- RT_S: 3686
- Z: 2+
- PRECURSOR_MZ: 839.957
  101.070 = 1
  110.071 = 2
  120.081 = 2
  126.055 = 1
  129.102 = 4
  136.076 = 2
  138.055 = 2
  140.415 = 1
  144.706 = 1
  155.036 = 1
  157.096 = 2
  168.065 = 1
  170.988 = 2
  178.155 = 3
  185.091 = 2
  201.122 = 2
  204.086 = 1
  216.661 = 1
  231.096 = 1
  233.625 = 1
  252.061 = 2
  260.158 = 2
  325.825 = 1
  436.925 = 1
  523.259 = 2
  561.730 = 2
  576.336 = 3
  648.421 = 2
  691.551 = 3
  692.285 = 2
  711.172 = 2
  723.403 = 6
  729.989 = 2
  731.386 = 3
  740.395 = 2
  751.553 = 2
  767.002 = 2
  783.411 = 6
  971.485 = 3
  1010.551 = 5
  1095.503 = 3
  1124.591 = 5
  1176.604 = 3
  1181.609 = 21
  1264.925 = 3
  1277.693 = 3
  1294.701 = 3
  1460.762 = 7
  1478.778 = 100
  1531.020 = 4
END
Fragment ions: 260.16 is y_2 +QL | 576.34 is y_5 +KTS | 723.40 is y_6 +F | 1010.55 is y_9 +SSI | 1124.59 is y_10 +N | 1181.61 is y_11 +G | 1294.70 is y_12 +L | 1478.78 is y_14 +PS | 783.41 is y_15++ +S | 201.12 is b_2 +LS | 1460.76 is y_14-H2O | 731.39 is y_14-NH3++ | 157.10 is SP-CO internal | 185.09 is SP internal | 101.07 is immonium Q | 120.08 is immonium F
Call: LSPSLGNSSIFKTSQL (high, 99%)
Mods: none
Theoretical neutral mass: 1677.8938 Da
Bond coverage: 9 of 15
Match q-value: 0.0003
Protein match: Nuclear pore complex protein Nup153 (NUP153, A0A3Q1MAS6)
Species: Bos taurus
Neutral mass: 1677.899 Da

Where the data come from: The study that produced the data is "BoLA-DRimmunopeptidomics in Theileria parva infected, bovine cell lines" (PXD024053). The sample was prepared from Bos taurus. These are peptides measured without any protease digest.